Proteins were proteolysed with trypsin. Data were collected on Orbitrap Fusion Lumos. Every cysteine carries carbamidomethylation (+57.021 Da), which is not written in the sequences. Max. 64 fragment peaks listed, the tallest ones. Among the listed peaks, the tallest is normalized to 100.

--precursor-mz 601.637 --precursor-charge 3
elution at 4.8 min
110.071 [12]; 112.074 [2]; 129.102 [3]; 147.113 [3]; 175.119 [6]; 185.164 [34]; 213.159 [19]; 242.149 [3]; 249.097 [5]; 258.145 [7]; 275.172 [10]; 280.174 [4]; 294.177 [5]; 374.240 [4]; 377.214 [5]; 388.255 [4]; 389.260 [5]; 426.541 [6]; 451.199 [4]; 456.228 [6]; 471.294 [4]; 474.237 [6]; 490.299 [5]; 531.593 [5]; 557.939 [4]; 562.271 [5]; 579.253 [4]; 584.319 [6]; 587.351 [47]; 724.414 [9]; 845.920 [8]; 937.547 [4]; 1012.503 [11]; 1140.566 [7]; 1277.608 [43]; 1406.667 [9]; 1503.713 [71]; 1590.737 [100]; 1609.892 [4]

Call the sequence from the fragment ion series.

The precursor at m/z 601.637 with charge 3+ has a neutral mass of 1801.889 Da.

We read the y series from the C-terminus, starting from water plus a proton (19.018):
y1 175.119: +156.101 = R
y3 377.214: +202.095 = a gap (could be A + M, or T + T, in either order)
y4 490.299: +113.085 = L/I
y5 587.351: +97.052 = P
y6 724.414: +137.063 = H
y8 1012.503: +288.089 = a gap (could be C(+57.02) + Q, in either order)
y9 1140.566: +128.063 = Q
y10 1277.608: +137.042 = H
y11 1406.667: +129.059 = E
y12 1503.713: +97.046 = P
y13 1590.737: +87.024 = S
From the last y ion up to MH+: 212.16 = a gap (could be L/I + V, in either order)

Partial sequence: <212.16>SPEHQ<288.089>HPL<202.095>R. L stands for leucine or isoleucine, which have the same mass.

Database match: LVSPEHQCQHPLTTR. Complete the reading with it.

LV accounts for the 212.16 gap (calc. 212.152).
C[Carbamidomethyl]Q accounts for the 288.089 gap (calc. 288.089).
TT accounts for the 202.095 gap (calc. 202.095).
Total: 1801.889 Da calculated, 1801.889 Da from the precursor.

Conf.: confident, 99%
Marked peaks: immonium H 110.071; y1 175.119; a2 185.164; b2 213.159; y5²⁺ 294.177; y3 377.214; y4 490.299; y9-NH3²⁺ 562.271; y5 587.351; y6 724.414; y8 1012.503; y9 1140.566; y10 1277.608; y11 1406.667; y12 1503.713; y13 1590.737